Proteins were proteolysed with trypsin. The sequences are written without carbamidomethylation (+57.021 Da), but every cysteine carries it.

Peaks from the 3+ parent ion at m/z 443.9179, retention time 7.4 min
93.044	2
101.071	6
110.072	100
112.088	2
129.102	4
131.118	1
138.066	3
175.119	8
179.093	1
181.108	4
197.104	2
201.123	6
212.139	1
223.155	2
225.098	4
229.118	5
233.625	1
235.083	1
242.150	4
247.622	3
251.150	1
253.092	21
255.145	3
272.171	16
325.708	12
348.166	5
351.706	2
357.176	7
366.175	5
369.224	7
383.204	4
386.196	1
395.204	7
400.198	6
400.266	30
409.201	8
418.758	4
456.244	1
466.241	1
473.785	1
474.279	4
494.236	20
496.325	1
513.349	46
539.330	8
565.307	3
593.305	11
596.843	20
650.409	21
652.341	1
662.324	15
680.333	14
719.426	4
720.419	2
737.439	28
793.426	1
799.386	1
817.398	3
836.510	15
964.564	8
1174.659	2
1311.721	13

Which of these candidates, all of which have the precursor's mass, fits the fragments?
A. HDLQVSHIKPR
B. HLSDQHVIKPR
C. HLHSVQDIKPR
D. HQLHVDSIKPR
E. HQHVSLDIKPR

A, that is, HDLQVSHIKPR. Matched b and y ion counts: 21 for A, 8 for B, 8 for C, 7 for D and 7 for E.

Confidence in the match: 0.99
Identified fragments:
101.071 Q immonium
110.072 H immonium
112.088 R-NH3 immonium
175.119 y1+
201.123 int. DL-CO
223.155 int. HI-CO
225.098 a2+
229.118 int. DL
235.083 b2-H2O+
242.150 int. LQ
247.622 b4++
251.150 int. HI
253.092 b2+
255.145 y2-NH3+
272.171 y2+
325.708 y5++
348.166 b3-H2O+
357.176 int. DLQ
366.175 b3+
369.224 y6++
400.198 b7-H2O++
400.266 y3+
409.201 b7++
418.758 y7++
456.244 int. DLQV
466.241 a4+
473.785 y8-H2O++
474.279 y8-NH3++
494.236 b4+
496.325 y4-NH3+
513.349 y4+
539.330 y9++
565.307 a5+
593.305 b5+
596.843 y10++
650.409 y5+
652.341 a6+
662.324 b6-H2O+
680.333 b6+
719.426 y6-H2O+
720.419 y6-NH3+
737.439 y6+
799.386 b7-H2O+
817.398 b7+
836.510 y7+
964.564 y8+
1174.659 y10-H2O+